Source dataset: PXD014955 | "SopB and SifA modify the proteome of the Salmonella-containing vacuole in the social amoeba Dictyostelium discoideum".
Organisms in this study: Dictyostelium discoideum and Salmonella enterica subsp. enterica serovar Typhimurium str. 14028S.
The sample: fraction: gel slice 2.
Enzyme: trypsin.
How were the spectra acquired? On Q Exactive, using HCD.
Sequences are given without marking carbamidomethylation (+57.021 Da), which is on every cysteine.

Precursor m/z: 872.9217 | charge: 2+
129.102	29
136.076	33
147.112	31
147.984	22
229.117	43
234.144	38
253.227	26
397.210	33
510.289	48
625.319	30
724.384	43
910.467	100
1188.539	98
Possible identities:
* GALDSIDYWVDLYSK, secure, 99%
Modifications: none; Calculated mass: 1743.8356 Da; Explained intensity: 92%; Backbone bonds with an ion: 8 of 14; From protein: Dynein heavy chain, cytoplasmic (dhcA, P34036); Protein positions: 4305-4319; Protein's organism: Dictyostelium discoideum; Measured neutral mass: 1743.829 Da; Order not shown by the fragments: G1-I6, D7-Y8
Assignments: 147.112 = y1 +K, 234.144 = y2 +S, 397.210 = y3 +Y, 510.289 = y4 +L, 625.319 = y5 +D, 724.384 = y6 +V, 910.467 = y7 +W, 1188.539 = y9 +DY, 129.102 = y1-H2O, 229.117 = int. LD, 136.076 = Imm-Y